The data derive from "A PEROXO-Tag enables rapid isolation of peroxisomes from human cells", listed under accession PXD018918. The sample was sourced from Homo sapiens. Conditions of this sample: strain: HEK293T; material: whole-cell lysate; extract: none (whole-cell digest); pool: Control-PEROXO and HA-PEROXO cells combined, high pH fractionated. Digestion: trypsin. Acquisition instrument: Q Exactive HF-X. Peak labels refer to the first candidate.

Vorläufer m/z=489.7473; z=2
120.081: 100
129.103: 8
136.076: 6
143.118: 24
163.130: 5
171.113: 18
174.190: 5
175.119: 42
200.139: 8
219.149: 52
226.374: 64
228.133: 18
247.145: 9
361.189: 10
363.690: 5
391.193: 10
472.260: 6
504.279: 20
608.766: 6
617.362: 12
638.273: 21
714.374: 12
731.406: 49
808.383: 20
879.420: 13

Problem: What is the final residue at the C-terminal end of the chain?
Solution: Residue: arginine (R).

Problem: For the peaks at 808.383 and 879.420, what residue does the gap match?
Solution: Difference 71.037, in line with alanine (A) (residue mass 71.037).

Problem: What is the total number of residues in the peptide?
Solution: Length: 9 residues.

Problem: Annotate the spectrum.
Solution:
mz,ion
175.119,y1 +R
638.273,y5
808.383,y7 +GL
879.420,y8 +A
171.113,b2 +VA
228.133,b3 +G
143.118,a2
200.139,a3

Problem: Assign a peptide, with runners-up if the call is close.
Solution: VAGLC[Methylthio]SNIR (confidence 99%)

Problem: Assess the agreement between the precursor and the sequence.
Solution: The calculated m/z equals 489.7466; accordingly, the error equals +1.4 ppm.

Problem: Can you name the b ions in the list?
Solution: b2 and b3.

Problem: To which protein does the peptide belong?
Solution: DNA polymerase delta catalytic subunit (POLD1, P28340), residues 424 to 432.

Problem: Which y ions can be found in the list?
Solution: y1, y5, y7 and y8.